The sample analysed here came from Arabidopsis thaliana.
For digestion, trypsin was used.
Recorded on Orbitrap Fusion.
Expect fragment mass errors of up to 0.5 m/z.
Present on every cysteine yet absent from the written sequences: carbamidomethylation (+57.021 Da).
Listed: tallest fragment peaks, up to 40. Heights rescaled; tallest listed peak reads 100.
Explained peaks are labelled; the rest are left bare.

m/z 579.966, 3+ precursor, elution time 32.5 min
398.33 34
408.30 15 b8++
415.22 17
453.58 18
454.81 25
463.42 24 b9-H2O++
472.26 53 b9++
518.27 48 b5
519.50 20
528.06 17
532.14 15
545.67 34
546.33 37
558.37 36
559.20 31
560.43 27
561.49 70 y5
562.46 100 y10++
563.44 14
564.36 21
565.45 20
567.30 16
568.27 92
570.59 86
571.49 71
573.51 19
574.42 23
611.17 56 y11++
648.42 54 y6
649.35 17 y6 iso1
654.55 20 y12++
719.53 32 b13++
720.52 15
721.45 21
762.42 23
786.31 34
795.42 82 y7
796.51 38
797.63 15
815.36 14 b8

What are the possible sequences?
SKQSSPSLQFSLM(+15.99)GPK
Probability: 0.99

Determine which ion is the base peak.
m/z 562.46 represents y10++, namely the last 10 residues (SLQFSLMGPK), charge 2+.

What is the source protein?
MACPF domain-containing protein NSL1 (NSL1, Q9SGN6), residues 360 to 375 (other genes whose proteins hold it: 1).